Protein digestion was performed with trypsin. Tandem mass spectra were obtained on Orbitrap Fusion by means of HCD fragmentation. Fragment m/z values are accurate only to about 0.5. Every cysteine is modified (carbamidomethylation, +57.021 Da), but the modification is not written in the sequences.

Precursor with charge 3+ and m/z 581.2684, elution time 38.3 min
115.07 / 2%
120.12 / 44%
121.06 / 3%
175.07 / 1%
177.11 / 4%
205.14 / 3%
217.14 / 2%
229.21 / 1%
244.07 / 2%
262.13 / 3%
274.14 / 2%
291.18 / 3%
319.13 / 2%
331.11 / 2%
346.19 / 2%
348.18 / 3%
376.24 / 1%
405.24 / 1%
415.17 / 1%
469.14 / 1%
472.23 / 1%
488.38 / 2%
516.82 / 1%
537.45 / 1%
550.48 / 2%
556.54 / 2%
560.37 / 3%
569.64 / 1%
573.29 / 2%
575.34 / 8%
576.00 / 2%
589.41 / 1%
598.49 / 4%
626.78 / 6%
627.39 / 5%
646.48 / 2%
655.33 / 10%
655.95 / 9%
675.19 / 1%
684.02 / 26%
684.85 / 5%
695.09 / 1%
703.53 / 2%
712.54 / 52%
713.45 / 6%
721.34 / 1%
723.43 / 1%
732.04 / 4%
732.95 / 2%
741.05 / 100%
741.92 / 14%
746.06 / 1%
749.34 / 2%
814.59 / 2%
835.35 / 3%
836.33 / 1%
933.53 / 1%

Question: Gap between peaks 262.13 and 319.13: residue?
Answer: The gap amounts to 57.00; the matching residue is glycine (G) at residue mass 57.02.

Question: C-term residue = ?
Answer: Residue: arginine (R).

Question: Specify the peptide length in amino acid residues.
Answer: Residues: 22.

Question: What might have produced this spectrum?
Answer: GGFGGGGGGFRGGGGGGFGGGR
Chance of being right: 99%

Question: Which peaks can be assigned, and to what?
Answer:
741.05	y19++
712.54	y18++
120.12	immonium F
684.02	y17++
655.33	y16++
575.34	precursor-H2O+++
626.78	y15++
598.49	y14++
348.18	a5
262.13	b3
835.35	y11
291.18	a4
346.19	y4
319.13	b4
836.33	y11 13C

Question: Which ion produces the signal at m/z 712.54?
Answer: Peak m/z 712.54 -> y18++: the last 18 residues (GGGGGFRGGGGGGFGGGR), charge 2+.

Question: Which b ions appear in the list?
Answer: b3 and b4.